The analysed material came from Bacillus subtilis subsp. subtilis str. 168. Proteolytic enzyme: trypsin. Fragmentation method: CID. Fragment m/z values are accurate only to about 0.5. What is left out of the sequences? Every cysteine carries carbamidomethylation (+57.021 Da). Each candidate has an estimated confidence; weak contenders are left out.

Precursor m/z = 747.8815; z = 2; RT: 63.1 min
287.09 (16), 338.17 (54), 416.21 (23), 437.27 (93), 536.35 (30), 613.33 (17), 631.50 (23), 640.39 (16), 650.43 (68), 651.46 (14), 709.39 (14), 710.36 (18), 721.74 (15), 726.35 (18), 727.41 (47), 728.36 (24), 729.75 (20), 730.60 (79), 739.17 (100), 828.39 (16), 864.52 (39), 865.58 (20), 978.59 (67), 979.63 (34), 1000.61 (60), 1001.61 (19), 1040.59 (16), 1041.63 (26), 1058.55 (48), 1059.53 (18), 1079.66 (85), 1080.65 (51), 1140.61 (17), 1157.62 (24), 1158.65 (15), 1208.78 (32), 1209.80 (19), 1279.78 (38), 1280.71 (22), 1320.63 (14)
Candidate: TNAETNLTNVVYR
How sure: 99%
Alternative assignments: none close
PTMs: none
Elemental formula: C63H103N19O23
Precursor mass error: +0.7 ppm
Cleavages seen: 10 of 12
From protein: Ribosome hibernation promotion factor (yvyD, P28368)
Location: 164-176
Species: Bacillus subtilis
Specificity: one end was not made by the enzyme
Order taken from the database: T1-N2, L7-T8
Fragment matches: 287.09 [b3], 338.17 [y2], 416.21 [b4], 437.27 [y3], 536.35 [y4], 613.33 [b6-H2O], 640.39 [y11^2], 650.43 [y5], 651.46 [y5 isotope], 726.35 [b7-H2O], 739.17 [parent-H2O^2], 828.39 [b8-NH3], 864.52 [y7], 865.58 [y7 isotope], 978.59 [y8], 979.63 [y8 isotope], 1040.59 [b10-H2O], 1058.55 [b10], 1059.53 [b10 isotope], 1079.66 [y9], 1080.65 [y9 isotope], 1140.61 [b11-NH3], 1157.62 [b11], 1158.65 [b11 isotope], 1208.78 [y10], 1209.80 [y10 isotope], 1279.78 [y11], 1280.71 [y11 isotope], 1320.63 [b12]